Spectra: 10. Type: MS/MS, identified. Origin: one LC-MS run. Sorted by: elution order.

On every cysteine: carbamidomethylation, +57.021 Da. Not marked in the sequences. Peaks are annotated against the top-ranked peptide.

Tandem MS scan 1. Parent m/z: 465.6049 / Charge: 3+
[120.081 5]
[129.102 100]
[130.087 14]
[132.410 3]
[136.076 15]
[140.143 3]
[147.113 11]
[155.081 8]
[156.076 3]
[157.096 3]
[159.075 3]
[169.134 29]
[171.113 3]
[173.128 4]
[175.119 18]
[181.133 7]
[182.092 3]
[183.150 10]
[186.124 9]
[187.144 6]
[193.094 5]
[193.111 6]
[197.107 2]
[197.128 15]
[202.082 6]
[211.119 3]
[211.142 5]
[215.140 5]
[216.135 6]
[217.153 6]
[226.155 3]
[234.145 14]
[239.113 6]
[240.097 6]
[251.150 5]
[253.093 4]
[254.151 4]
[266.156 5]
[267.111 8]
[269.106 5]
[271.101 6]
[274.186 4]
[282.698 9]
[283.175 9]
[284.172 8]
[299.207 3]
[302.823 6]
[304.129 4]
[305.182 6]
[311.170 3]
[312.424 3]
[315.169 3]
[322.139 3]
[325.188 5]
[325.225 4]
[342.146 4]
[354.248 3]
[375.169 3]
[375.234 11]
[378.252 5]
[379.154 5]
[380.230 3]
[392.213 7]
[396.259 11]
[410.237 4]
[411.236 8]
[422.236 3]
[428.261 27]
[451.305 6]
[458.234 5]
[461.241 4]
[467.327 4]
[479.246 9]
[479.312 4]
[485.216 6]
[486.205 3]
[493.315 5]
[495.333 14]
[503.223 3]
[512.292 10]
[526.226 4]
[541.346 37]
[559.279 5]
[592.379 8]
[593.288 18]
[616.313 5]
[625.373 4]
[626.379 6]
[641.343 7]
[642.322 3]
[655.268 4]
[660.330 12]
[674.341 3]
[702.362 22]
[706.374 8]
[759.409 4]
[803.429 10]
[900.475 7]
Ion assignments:
ion	m/z
y1-H2O+	129.102
y1-NH3+	130.087
y1+	147.113
b2+	171.113
y2-H2O+	216.135
y2+	234.145
internal GKP	283.175
b3+	299.207
y3+	305.182
internal LNS	315.169
internal PLN	325.188
internal KPV	325.225
b4-H2O+	378.252
y4+	392.213
b4+	396.259
internal PPLN	422.236
y5+	479.246
b5+	495.333
b6+	592.379
y6+	593.288
y7+	706.374
y8+	803.429
y9+	900.475
Interpretation: IGKPVPPLNSSASK 0.99
Error: -0.0 ppm
Matched intensity: 35%
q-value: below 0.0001
Taxon: Proteus mirabilis

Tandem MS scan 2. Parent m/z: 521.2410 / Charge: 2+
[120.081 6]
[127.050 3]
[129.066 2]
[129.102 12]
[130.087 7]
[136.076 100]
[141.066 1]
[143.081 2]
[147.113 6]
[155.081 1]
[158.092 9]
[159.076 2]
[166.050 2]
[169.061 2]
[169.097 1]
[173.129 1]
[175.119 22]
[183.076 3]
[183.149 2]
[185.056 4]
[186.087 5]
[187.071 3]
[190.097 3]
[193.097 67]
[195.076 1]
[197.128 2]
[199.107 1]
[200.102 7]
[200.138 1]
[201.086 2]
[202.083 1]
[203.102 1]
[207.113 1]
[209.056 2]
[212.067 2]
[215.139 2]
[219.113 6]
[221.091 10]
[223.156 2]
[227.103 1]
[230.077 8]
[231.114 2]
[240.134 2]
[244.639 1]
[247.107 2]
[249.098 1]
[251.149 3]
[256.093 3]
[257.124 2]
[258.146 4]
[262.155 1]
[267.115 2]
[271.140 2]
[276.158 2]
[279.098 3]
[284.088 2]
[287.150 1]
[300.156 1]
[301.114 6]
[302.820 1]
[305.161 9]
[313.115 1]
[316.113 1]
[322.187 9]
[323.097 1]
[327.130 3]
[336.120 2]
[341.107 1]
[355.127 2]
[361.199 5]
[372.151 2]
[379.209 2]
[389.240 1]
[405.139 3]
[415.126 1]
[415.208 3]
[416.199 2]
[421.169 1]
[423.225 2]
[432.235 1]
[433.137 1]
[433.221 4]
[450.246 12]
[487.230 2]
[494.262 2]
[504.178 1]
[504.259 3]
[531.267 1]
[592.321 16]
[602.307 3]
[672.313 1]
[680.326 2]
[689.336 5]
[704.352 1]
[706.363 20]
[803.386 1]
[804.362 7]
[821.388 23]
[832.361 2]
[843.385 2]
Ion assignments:
ion	m/z
imm. F	120.081
imm. Y	136.076
internal AA	143.081
y1-NH3+	158.092
y1+	175.119
internal NA	186.087
a2+	193.097
internal DN-CO	202.083
b2+	221.091
internal DN	230.077
internal NAA	257.124
internal AAQ	271.140
internal YD	279.098
internal DNA	301.114
y2-NH3+	305.161
y2+	322.187
b3+	336.120
internal DNAA	372.151
y3-H2O+	432.235
b4-NH3+	433.137
y3-NH3+	433.221
y3+	450.246
y4-NH3+	504.259
y5+	592.321
y6-NH3+	689.336
y6+	706.363
y7-H2O+	803.386
y7-NH3+	804.362
y7+	821.388
Interpretation: GYDNAAQFR 0.99
Error: -0.1 ppm
Matched intensity: 69%
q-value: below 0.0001
Taxon: Proteus mirabilis
Likely interfering peptide: AQYGEAFEK (2+, m/z 521.75): y1+ 147.113, b2+ 200.102, y2+ 276.158, y3+ 423.225, y4+ 494.262, y6+ 680.326, y7+ 843.385

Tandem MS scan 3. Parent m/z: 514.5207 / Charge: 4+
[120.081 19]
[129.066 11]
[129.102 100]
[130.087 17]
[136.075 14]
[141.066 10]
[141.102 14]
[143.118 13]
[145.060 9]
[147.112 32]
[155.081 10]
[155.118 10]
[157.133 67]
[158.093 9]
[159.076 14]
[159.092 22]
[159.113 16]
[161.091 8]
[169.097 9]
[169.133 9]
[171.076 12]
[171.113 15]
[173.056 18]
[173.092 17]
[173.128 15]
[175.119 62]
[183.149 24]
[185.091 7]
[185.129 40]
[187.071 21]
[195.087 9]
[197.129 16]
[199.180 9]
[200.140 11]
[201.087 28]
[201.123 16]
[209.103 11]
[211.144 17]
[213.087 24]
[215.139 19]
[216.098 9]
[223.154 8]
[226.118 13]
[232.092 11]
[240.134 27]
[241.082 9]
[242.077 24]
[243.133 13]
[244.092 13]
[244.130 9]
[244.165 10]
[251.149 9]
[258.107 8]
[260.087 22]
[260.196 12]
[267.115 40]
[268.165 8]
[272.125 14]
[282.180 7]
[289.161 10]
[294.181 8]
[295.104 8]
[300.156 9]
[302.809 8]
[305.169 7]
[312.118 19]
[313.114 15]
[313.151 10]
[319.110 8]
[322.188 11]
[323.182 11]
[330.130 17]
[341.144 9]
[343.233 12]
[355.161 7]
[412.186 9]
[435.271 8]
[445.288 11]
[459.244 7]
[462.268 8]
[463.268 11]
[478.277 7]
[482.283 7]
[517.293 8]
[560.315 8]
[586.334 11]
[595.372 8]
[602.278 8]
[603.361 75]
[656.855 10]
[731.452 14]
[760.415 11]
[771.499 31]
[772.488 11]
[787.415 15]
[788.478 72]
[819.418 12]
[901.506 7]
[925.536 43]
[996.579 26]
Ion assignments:
ion	m/z
imm. F	120.081
a2+	157.133
y1-NH3+	158.093
y1+	175.119
b2+	185.129
internal GSV-H2O	226.118
internal DGS-H2O	242.077
internal ADG	244.092
internal GSV	244.130
internal DGS	260.087
internal PAL	282.180
b3+	300.156
y2+	322.188
internal HGK	323.182
y3+	435.271
y8++	463.268
y5-NH3+	586.334
y5+	603.361
y12++	656.855
y6+	731.452
y7+	788.478
y8+	925.536
y9+	996.579
Interpretation: LADGSVAESTQAHGKPALFR 0.99
Error: -0.4 ppm
Matched intensity: 35%
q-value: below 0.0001
Taxon: Proteus mirabilis

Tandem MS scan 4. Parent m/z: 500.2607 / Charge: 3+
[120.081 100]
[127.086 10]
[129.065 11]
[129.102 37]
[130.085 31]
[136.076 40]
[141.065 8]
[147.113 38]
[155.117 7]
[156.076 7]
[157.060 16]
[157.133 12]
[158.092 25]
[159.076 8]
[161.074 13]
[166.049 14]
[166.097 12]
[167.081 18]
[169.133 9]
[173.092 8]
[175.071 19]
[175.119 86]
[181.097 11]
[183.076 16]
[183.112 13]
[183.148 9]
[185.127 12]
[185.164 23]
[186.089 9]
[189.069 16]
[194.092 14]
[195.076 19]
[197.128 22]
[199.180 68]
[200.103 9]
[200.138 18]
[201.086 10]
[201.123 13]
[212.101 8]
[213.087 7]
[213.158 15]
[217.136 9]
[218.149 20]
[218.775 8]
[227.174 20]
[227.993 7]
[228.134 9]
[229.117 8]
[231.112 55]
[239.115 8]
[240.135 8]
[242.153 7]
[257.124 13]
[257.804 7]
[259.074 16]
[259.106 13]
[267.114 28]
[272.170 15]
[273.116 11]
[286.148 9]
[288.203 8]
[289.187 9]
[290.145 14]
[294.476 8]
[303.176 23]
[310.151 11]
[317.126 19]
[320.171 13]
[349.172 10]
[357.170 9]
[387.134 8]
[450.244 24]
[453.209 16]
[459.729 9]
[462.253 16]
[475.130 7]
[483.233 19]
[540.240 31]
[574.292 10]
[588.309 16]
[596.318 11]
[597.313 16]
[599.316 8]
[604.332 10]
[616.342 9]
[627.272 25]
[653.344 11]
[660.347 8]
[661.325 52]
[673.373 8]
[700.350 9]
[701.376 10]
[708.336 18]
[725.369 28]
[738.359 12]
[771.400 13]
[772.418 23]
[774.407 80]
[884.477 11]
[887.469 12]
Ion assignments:
ion	m/z
y1-H2O+	129.102
y1-NH3+	130.085
y1+	147.113
b2-NH3+	183.076
b2+	200.103
b3-H2O+	239.115
b3+	257.124
y3+	349.172
y4+	462.253
y5+	599.316
y7+	771.400
y8+	884.477
Interpretation: AQGMQVLATHLSDK 0.90
Error: -0.5 ppm
Matched intensity: 12%
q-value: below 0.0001
Taxon: Proteus mirabilis

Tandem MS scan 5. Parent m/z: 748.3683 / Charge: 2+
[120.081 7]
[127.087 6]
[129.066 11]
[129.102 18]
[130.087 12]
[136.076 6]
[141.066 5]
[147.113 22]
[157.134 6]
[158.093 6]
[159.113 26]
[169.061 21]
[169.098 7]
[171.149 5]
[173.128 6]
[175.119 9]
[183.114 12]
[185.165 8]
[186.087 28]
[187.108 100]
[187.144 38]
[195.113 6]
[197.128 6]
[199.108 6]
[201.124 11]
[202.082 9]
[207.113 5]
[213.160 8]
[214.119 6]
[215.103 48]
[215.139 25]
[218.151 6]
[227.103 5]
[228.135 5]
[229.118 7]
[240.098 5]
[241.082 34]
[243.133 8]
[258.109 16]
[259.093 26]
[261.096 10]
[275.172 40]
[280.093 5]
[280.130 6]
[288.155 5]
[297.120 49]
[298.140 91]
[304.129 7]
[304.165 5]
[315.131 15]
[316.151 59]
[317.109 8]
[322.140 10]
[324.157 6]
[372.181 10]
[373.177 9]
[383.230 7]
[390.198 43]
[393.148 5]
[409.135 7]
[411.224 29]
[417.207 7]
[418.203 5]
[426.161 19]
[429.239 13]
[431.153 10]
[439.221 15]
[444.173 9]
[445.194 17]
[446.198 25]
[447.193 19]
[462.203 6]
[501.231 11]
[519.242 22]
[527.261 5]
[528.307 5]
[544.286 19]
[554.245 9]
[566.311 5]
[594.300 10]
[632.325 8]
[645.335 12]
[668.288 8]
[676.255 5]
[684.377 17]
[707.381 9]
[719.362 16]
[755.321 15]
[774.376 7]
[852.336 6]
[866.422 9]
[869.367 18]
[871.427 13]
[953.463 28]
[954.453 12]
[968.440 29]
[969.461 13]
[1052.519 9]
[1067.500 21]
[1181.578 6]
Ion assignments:
ion	m/z
y1-H2O+	129.102
y1-NH3+	130.087
imm. Y	136.076
y1+	147.113
a2+	187.108
b2+	215.103
a3+	288.155
b3-H2O+	298.140
b3+	316.151
internal SND	317.109
b4-H2O+	411.224
b4+	429.239
internal NSND	431.153
y3+	439.221
b5+	528.307
y4+	554.245
y11-H2O++	632.325
y5+	668.288
y6+	755.321
y7-NH3+	852.336
y7+	869.367
y8+	968.440
y9+	1067.500
Interpretation: DVTIVVNSNDYEK 0.99
Error: +1.2 ppm
Matched intensity: 36%
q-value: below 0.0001
Taxon: Proteus mirabilis

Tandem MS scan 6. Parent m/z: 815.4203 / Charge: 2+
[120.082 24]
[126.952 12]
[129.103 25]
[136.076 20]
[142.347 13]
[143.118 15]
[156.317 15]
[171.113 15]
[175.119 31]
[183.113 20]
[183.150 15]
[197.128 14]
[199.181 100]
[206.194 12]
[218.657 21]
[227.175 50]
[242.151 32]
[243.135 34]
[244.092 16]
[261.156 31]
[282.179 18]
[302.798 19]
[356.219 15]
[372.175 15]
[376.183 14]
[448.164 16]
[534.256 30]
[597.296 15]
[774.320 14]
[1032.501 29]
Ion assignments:
ion	m/z
y1-H2O+	129.103
internal LG-CO	143.118
internal LG	171.113
a2+	199.181
b2+	227.175
internal LQ	242.151
internal LE	243.135
y2+	261.156
b3+	356.219
internal LEE	372.175
y3+	376.183
y5+	534.256
y10+	1032.501
Interpretation: LLEELGALQEGTDNK 0.90
Error: +0.2 ppm
Matched intensity: 58%
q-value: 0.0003
Taxon: Proteus mirabilis

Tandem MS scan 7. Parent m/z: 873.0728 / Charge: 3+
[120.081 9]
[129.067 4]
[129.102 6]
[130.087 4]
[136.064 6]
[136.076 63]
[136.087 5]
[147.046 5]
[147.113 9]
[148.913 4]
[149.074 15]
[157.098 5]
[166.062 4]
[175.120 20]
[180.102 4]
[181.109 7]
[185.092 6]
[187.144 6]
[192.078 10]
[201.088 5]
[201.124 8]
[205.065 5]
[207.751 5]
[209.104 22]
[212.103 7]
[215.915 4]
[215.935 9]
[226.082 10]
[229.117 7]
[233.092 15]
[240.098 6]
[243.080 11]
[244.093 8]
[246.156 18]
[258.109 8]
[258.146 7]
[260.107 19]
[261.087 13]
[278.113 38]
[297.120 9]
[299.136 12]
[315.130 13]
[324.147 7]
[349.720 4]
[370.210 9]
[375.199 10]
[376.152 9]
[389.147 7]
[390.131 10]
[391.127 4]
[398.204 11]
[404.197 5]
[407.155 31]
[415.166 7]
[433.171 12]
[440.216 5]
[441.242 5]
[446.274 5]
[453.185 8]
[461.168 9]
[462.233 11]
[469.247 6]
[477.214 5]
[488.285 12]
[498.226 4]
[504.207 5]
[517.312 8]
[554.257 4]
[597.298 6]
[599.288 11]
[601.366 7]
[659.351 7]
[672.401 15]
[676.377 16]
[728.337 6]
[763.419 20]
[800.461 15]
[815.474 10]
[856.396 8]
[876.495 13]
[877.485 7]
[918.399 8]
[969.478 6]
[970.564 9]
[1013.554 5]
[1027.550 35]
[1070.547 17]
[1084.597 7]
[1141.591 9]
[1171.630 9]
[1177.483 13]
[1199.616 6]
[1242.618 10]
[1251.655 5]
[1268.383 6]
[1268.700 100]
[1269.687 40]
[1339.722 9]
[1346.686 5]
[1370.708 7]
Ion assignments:
ion	m/z
y1-H2O+	129.102
y1-NH3+	130.087
imm. Y	136.076
y1+	147.113
b2-NH3+	243.080
y2-H2O+	258.146
b2+	260.107
b3+	389.147
y3+	462.233
y4+	599.288
y5+	728.337
y6+	856.396
y7+	969.478
b9+	1177.483
Interpretation: MQEQYRPEDIEQTIQEHWEK 0.99
Error: +1.9 ppm
Matched intensity: 16%
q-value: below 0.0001
Taxon: Proteus mirabilis
Likely interfering peptide: YNEAPSNVAQAIIEAR (2+, m/z 873.45): y1+ 175.120, y2+ 246.156, b2+ 278.113, y3+ 375.199, b3+ 407.155, y4+ 488.285, y5+ 601.366, y6+ 672.401, y7+ 800.461, y9+ 970.564, y12+ 1268.700

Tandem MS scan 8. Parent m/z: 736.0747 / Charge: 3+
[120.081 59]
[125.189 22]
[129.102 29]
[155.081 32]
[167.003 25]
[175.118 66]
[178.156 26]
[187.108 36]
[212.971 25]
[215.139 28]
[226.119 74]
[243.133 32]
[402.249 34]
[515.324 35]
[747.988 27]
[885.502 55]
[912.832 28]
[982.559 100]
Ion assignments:
ion	m/z
internal PG	155.081
y1+	175.118
a2+	215.139
internal PGA	226.119
b2+	243.133
y3+	402.249
y4+	515.324
y8+	885.502
y9+	982.559
Interpretation: LEATQTEGLAPLPGAIELINR 0.90
Error: +0.8 ppm
Matched intensity: 62%
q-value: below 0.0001
Taxon: Proteus mirabilis

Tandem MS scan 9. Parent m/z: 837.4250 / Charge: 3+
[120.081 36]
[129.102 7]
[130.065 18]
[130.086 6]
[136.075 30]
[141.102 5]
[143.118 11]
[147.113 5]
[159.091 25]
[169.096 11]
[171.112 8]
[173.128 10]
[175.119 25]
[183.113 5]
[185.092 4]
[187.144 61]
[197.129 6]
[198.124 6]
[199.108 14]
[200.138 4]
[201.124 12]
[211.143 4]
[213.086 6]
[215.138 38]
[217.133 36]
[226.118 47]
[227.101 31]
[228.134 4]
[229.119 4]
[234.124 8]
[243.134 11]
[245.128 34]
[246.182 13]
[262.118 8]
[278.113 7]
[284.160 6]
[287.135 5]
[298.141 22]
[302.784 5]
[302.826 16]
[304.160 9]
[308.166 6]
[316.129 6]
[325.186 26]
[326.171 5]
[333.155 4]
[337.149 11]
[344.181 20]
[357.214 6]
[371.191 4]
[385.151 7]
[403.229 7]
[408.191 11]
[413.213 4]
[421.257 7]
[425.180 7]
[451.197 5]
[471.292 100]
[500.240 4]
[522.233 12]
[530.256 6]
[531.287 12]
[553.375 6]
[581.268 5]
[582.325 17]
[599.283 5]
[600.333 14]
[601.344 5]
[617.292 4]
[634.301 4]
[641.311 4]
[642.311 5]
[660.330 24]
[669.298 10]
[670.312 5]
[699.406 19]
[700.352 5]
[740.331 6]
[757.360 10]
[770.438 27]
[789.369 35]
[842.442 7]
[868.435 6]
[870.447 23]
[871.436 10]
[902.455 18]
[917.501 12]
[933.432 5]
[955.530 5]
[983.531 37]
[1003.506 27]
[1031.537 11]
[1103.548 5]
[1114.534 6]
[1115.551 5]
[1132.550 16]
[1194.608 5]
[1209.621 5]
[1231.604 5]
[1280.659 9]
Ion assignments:
ion	m/z
imm. F	120.081
y1-H2O+	129.102
y1-NH3+	130.086
imm. Y	136.075
y1+	147.113
imm. W	159.091
a2+	187.144
b2-H2O+	197.129
b2+	215.138
y2+	246.182
internal PQV	325.186
b3-H2O+	326.171
internal NFA	333.155
b3+	344.181
y3-NH3+	357.214
internal PFY	408.191
internal FYN	425.180
y4+	471.292
internal PFYN	522.233
b4+	530.256
y5-H2O+	582.325
b5-H2O+	599.283
y5+	600.333
b5+	617.292
internal PFYNF	669.298
y6+	699.406
y7+	770.438
y8+	917.501
y9+	1031.537
y10+	1194.608
Interpretation: TLEWSISSPAPFYNFAVEPQVK 0.99
Error: +0.1 ppm
Matched intensity: 42%
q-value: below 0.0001
Taxon: Proteus mirabilis
Likely interfering peptide: STFNLHGLLPEAVETIEEQVER (3+, m/z 837.76): y1+ 175.119, y2+ 304.160, y3+ 403.229, y4+ 531.287, y5+ 660.330, b7+ 757.360, y6+ 789.369, b8+ 870.447, y7+ 902.455, b9+ 983.531, y8+ 1003.506, y9+ 1132.550, b11+ 1209.621, b12+ 1280.659

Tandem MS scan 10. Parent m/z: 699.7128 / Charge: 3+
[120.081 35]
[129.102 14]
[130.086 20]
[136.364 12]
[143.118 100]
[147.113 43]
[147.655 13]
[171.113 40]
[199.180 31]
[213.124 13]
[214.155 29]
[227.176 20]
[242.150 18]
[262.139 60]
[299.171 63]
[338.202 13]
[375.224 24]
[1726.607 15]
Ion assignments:
ion	m/z
imm. F	120.081
y1-H2O+	129.102
y1-NH3+	130.086
a2+	143.118
y1+	147.113
b2+	171.113
internal LL-CO	199.180
internal LQ-CO	214.155
internal LL	227.176
internal LQ	242.150
y2+	262.139
b3+	299.171
y3+	375.224
Interpretation: GLQLLIDAGHSLDEFLIDK 0.90
Error: +0.6 ppm
Matched intensity: 88%
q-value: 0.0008
Taxon: Proteus mirabilis

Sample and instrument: Species listed for the study: Candida albicans and Proteus mirabilis HI4320. The sample: strain: HI4320; medium: KBM cell culture medium; treatment: none (unconditioned medium); time: 5 h. Proteolysis: trypsin. The spectra were recorded on Q Exactive HF.